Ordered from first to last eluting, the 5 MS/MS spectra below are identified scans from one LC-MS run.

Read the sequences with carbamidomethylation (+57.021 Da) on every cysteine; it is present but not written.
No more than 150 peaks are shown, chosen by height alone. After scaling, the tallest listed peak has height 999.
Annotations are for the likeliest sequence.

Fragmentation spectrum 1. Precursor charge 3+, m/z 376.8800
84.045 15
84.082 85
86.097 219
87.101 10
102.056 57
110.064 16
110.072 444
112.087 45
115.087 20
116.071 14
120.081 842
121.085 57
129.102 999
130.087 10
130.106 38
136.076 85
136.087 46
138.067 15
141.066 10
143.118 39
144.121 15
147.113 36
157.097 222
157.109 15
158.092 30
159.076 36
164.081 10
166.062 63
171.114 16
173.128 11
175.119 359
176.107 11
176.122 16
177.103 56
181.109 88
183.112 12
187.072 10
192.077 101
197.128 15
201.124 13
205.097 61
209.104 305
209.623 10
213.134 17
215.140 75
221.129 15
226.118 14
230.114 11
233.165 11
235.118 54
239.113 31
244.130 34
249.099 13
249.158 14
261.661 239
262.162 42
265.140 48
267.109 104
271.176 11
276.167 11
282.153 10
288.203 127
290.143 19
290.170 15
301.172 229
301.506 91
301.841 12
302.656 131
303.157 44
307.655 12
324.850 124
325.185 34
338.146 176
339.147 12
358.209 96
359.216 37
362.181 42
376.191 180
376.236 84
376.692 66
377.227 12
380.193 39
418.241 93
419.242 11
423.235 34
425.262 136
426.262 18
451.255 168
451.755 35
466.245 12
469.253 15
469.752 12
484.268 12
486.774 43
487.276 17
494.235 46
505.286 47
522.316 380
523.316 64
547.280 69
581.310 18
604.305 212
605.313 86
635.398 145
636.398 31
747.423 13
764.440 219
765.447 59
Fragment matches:
* 175.119 = y1 +R
* 288.203 = y2 +I
* 425.262 = y3 +H
* 213.134 = y3 2+
* 522.316 = y4 +P
* 261.661 = y4 2+
* 635.398 = y5 +I
* 764.440 = y6 +E
* 451.255 = y7 2+ +H
* 301.172 = y7 3+
* 486.774 = y8 2+ +A
* 324.850 = y8 3+
* 157.097 = b2 +GV
* 494.235 = b5 +AHE
* 157.109 = y1-H2O
* 158.092 = y1-NH3
* 271.176 = y2-NH3
* 505.286 = y4-NH3
* 129.102 = a2
* 143.118 = int. VA-CO
* 171.114 = int. VA
* 181.109 = int. AH-CO
* 209.104 = int. AH
* 235.118 = int. PH
* 239.113 = int. HE-CO
* 249.099 = int. HE-H2O
* 267.109 = int. HE
* 338.146 = int. AHE
* 362.181 = int. HEI-H2O
* 380.193 = int. HEI
* 84.045 = imm. E-H2O
* 86.097 = imm. L/I
* 102.056 = imm. E
* 110.072 = imm. H
* 112.087 = imm. R-NH3
* 87.101 = imm. L/I isotope
* 130.106 = a2 isotope
* 176.122 = y1 isotope
* 262.162 = y4 2+ isotope
* 301.506 = y7 3+ isotope
* 301.841 = y7 3+ 2nd isotope
* 325.185 = y8 3+ isotope
* 339.147 = int. AHE isotope
* 426.262 = y3 isotope
* 451.755 = y7 2+ isotope
* 487.276 = y8 2+ isotope
* 523.316 = y4 isotope
* 636.398 = y5 isotope
* 765.447 = y6 isotope
Candidate peptides: {"GVAHEIPHIR": 0.99}
Mass error: -1.6 ppm
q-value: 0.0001
Order not fixed by the main ion series: G1-V2

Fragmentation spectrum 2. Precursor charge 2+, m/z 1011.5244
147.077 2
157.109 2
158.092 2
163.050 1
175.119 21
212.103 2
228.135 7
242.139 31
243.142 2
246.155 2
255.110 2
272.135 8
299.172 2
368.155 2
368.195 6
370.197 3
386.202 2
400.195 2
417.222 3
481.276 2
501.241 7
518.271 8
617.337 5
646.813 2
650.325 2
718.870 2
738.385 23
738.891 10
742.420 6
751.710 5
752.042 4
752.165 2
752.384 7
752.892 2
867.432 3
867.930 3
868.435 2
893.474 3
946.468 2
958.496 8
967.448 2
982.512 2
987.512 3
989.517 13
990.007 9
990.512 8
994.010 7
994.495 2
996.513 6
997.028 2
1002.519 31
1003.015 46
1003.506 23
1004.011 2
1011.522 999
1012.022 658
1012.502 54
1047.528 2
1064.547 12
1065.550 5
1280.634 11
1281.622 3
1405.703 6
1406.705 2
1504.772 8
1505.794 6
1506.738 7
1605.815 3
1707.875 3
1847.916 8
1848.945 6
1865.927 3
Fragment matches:
* 175.119 = y1 +R
* 417.222 = y4 +GAN
* 518.271 = y5 +T
* 617.337 = y6 +V
* 893.474 = y8 +YI
* 1064.547 = y10 +GN
* 1280.634 = y12 +SE
* 718.870 = y13 2+ +R
* 228.135 = b2 +LN
* 299.172 = b3 +A
* 386.202 = b4 +S
* 742.420 = b7 +ISR
* 958.496 = b9 +SE
* 646.813 = b12 2+ +GNY
* 1405.703 = b13 +I
* 1504.772 = b14 +V
* 1605.815 = b15 +T
* 867.432 = b17 2+ +GA
* 1847.916 = b18 +N
* 157.109 = y1-H2O
* 158.092 = y1-NH3
* 272.135 = y2-NH3
* 400.195 = y4-NH3
* 501.241 = y5-NH3
* 989.517 = y9-H2O
* 1047.528 = y10-NH3
* 1506.738 = y14-NH3
* 946.468 = y18-NH3 2+
* 368.195 = b4-H2O
* 481.276 = b5-H2O
* 1002.519 = prec-H2O 2+
* 1003.015 = prec-NH3 2+
* 1011.522 = prec 2+
* 867.930 = b17 2+ isotope
* 868.435 = b17 2+ 2nd isotope
* 990.512 = y9-H2O isotope
* 1012.022 = prec 2+ isotope
* 1065.550 = y10 isotope
* 1406.705 = b13 isotope
Candidate peptides: {"LNASISRSEGNYIVTGANR": 0.99}
Mass error: +2.6 ppm
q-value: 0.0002
Order not fixed by the main ion series: L1-N2, I5-S6, S8-E9, G10-N11, G16-A17

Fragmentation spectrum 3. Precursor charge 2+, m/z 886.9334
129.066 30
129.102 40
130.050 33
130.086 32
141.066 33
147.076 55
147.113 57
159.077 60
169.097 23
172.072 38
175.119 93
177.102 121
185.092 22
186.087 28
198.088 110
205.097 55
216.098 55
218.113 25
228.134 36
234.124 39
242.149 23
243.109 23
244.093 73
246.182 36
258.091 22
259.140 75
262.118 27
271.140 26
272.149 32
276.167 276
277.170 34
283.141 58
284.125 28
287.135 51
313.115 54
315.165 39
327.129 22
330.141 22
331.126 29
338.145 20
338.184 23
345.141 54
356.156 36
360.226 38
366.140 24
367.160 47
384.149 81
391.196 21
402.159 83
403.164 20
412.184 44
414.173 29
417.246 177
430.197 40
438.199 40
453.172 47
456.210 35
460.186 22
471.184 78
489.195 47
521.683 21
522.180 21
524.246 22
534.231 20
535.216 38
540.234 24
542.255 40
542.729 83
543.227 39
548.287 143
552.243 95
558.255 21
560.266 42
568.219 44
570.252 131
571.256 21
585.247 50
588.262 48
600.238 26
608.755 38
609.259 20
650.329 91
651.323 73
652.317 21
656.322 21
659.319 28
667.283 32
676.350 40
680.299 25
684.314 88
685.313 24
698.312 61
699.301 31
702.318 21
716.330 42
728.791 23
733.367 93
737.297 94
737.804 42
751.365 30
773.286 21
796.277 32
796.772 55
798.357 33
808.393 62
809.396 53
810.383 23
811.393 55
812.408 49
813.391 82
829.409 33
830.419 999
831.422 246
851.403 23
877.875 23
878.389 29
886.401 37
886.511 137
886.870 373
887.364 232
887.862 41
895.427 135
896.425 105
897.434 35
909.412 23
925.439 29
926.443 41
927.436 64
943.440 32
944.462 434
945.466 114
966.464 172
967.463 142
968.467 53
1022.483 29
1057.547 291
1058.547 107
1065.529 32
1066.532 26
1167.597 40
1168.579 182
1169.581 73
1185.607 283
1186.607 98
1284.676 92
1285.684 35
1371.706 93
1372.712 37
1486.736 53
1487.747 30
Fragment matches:
* 147.113 = y1 +K
* 246.182 = y2 +V
* 360.226 = y3 +N
* 417.246 = y4 +G
* 548.287 = y5 +M
* 676.350 = y6 +Q
* 733.367 = y7 +G
* 830.419 = y8 +P
* 944.462 = y9 +N
* 1057.547 = y10 +L
* 1185.607 = y11 +Q
* 1284.676 = y12 +V
* 1371.706 = y13 +S
* 1486.736 = y14 +D
* 159.077 = b2 +GT
* 216.098 = b3 +G
* 287.135 = b4 +A
* 402.159 = b5 +D
* 489.195 = b6 +S
* 588.262 = b7 +V
* 829.409 = b9 +QL
* 129.102 = y1-H2O
* 130.086 = y1-NH3
* 659.319 = y6-NH3
* 813.391 = y8-NH3
* 927.436 = y9-NH3
* 1168.579 = y11-NH3
* 141.066 = b2-H2O
* 198.088 = b3-H2O
* 384.149 = b5-H2O
* 471.184 = b6-H2O
* 570.252 = b7-H2O
* 698.312 = b8-H2O
* 699.301 = b8-NH3
* 811.393 = b9-H2O
* 925.439 = b10-H2O
* 1022.483 = b11-H2O
* 259.140 = a4
* 560.266 = a7
* 129.066 = int. GA
* 172.072 = int. GN
* 186.087 = int. GQ
* 228.134 = int. VQ
* 242.149 = int. QL
* 244.093 = int. GAD
* 271.140 = int. GNV
* 283.141 = int. PGQ
* 315.165 = int. SVQ
* 331.126 = int. GADS
* 345.141 = int. TGAD
* 430.197 = int. DSVQ
* 585.247 = int. PGQMGN
* 403.164 = b5 isotope
* 571.256 = b7-H2O isotope
* 831.422 = y8 isotope
* 945.466 = y9 isotope
* 1058.547 = y10 isotope
* 1169.581 = y11-NH3 isotope
* 1186.607 = y11 isotope
* 1285.684 = y12 isotope
* 1372.712 = y13 isotope
* 1487.747 = y14 isotope
Candidate peptides: {"GTGADSVQLNPGQMGNVK": 0.99}
Mass error: -0.0 ppm
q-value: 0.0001
Order not fixed by the main ion series: G1-T2

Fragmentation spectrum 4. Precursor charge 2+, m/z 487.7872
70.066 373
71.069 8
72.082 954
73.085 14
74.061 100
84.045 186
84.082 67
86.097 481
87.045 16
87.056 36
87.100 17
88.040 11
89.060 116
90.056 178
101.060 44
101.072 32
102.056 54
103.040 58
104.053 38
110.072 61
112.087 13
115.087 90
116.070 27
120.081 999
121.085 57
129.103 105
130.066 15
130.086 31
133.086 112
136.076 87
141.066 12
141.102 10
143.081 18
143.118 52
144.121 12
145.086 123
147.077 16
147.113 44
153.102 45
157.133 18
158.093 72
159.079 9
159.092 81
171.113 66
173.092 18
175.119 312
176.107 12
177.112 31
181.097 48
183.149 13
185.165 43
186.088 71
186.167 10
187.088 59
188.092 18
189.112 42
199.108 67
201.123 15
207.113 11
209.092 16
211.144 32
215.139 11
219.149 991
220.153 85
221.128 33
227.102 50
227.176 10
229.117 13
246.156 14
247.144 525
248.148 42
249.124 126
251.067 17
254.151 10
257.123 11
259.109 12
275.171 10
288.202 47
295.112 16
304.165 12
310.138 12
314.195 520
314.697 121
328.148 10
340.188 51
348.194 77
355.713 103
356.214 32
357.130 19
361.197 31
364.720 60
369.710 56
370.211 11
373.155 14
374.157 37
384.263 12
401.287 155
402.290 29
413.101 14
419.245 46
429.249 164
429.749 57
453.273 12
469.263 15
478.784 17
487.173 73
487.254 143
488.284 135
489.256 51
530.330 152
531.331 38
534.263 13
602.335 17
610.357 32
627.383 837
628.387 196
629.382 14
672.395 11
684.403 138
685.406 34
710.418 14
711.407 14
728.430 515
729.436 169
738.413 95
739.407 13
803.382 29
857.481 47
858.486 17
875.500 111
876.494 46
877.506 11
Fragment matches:
* 175.119 = y1 +R
* 288.202 = y2 +L
* 401.287 = y3 +L
* 530.330 = y4 +E
* 627.383 = y5 +P
* 314.195 = y5 2+
* 728.430 = y6 +T
* 364.720 = y6 2+
* 875.500 = y7 +F
* 247.144 = b2 +VF
* 348.194 = b3 +T
* 158.093 = y1-NH3
* 384.263 = y3-NH3
* 610.357 = y5-NH3
* 710.418 = y6-H2O
* 711.407 = y6-NH3
* 355.713 = y6-H2O 2+
* 857.481 = y7-H2O
* 429.249 = y7-H2O 2+
* 219.149 = a2
* 478.784 = prec-H2O 2+
* 171.113 = int. TP-CO
* 181.097 = int. TP-H2O
* 199.108 = int. TP
* 209.092 = int. PE-H2O
* 221.128 = int. FT-CO
* 227.102 = int. PE
* 227.176 = int. LL
* 249.124 = int. FT
* 310.138 = int. TPE-H2O
* 328.148 = int. TPE
* 340.188 = int. PEL
* 453.273 = int. PELL
* 70.066 = imm. P
* 72.082 = imm. V
* 74.061 = imm. T
* 84.045 = imm. E-H2O
* 86.097 = imm. L/I
* 102.056 = imm. E
* 112.087 = imm. R-NH3
* 120.081 = imm. F
* 71.069 = imm. P isotope
* 73.085 = imm. V isotope
* 87.100 = imm. L/I isotope
* 121.085 = imm. F isotope
* 220.153 = a2 isotope
* 248.148 = b2 isotope
* 314.697 = y5 2+ isotope
* 356.214 = y6-H2O 2+ isotope
* 402.290 = y3 isotope
* 429.749 = y7-H2O 2+ isotope
* 531.331 = y4 isotope
* 628.387 = y5 isotope
* 729.436 = y6 isotope
* 858.486 = y7-H2O isotope
Candidate peptides: {"VFTPELLR": 0.99}
Mass error: +0.2 ppm
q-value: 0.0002
Order not fixed by the main ion series: none

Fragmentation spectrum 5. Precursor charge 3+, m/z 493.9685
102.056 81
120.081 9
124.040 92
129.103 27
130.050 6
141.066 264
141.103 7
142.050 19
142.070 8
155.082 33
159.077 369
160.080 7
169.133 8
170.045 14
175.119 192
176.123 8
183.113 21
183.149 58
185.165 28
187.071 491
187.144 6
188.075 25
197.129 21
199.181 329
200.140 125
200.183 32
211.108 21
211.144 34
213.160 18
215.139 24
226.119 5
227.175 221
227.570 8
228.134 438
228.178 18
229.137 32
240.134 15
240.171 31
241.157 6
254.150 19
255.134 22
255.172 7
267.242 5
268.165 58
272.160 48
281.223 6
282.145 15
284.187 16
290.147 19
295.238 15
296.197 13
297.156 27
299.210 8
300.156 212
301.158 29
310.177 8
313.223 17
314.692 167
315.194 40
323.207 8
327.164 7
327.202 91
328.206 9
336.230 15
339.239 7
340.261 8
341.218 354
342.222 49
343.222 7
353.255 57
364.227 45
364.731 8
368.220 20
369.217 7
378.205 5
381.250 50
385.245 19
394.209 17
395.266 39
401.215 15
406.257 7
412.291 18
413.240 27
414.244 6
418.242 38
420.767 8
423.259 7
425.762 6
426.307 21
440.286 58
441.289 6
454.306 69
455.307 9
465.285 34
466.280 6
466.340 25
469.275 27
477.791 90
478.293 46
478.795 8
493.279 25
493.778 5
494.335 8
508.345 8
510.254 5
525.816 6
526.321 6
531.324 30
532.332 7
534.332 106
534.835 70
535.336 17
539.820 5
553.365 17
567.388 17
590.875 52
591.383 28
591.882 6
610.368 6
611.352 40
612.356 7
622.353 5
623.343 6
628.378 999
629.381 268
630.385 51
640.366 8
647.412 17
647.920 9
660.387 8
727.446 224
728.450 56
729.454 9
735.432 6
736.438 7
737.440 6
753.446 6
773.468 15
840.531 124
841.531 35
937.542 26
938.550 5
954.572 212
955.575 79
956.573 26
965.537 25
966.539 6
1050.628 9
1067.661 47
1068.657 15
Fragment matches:
* 175.119 = y1 +R
* 290.147 = y2 +D
* 418.242 = y3 +K
* 531.324 = y4 +L
* 628.378 = y5 +P
* 314.692 = y5 2+
* 727.446 = y6 +V
* 364.227 = y6 2+
* 840.531 = y7 +L
* 420.767 = y7 2+
* 954.572 = y8 +N
* 477.791 = y8 2+
* 1067.661 = y9 +I
* 534.332 = y9 2+
* 590.875 = y10 2+ +L
* 647.412 = y11 2+ +L
* 187.071 = b2 +GE
* 300.156 = b3 +L
* 413.240 = b4 +L
* 526.321 = b5 +I
* 640.366 = b6 +N
* 753.446 = b7 +L
* 401.215 = y3-NH3
* 610.368 = y5-H2O
* 611.352 = y5-NH3
* 937.542 = y8-NH3
* 469.275 = y8-NH3 2+
* 1050.628 = y9-NH3
* 525.816 = y9-NH3 2+
* 282.145 = b3-H2O
* 622.353 = b6-H2O
* 623.343 = b6-NH3
* 159.077 = a2
* 272.160 = a3
* 385.245 = a4
* 169.133 = int. VP-CO
* 183.149 = int. PL-CO
* 185.165 = int. LV-CO
* 197.129 = int. VP
* 199.181 = int. LL-CO
* 200.140 = int. IN-CO
* 211.144 = int. PL
* 213.160 = int. LV
* 227.175 = int. LL
* 228.134 = int. IN
* 327.202 = int. NLV
* 339.239 = int. PLK
* 340.261 = int. LLI
* 341.218 = int. LIN
* 440.286 = int. INLV
* 454.306 = int. LLIN
* 102.056 = imm. E
* 160.080 = a2 isotope
* 176.123 = y1 isotope
* 188.075 = b2 isotope
* 200.183 = int. LL-CO isotope
* 228.178 = int. LL isotope
* 229.137 = int. IN isotope
* 301.158 = b3 isotope
* 315.194 = y5 2+ isotope
* 328.206 = int. NLV isotope
* 342.222 = int. LIN isotope
* 343.222 = int. LIN 2nd isotope
* 364.731 = y6 2+ isotope
* 414.244 = b4 isotope
* 441.289 = int. INLV isotope
* 455.307 = int. LLIN isotope
* 478.293 = y8 2+ isotope
* 478.795 = y8 2+ 2nd isotope
* 532.332 = y4 isotope
* 534.835 = y9 2+ isotope
* 535.336 = y9 2+ 2nd isotope
* 591.383 = y10 2+ isotope
* 591.882 = y10 2+ 2nd isotope
* 612.356 = y5-NH3 isotope
* 629.381 = y5 isotope
* 630.385 = y5 2nd isotope
* 647.920 = y11 2+ isotope
* 728.450 = y6 isotope
* 729.454 = y6 2nd isotope
* 841.531 = y7 isotope
* 938.550 = y8-NH3 isotope
* 955.575 = y8 isotope
* 956.573 = y8 2nd isotope
* 1068.657 = y9 isotope
Candidate peptides: {"GELLINLVPLKDR": 0.99}
Mass error: +1.1 ppm
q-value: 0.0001
Order not fixed by the main ion series: G1-E2

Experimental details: The sample was obtained from Myxococcus xanthus DK 1622. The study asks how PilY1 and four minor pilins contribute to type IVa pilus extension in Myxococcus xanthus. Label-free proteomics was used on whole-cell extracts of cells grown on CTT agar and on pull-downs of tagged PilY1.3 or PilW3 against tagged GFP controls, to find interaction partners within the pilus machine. Sample details: strain: DK1622 derivative. Digest: trypsin. Spectra were acquired on Q Exactive.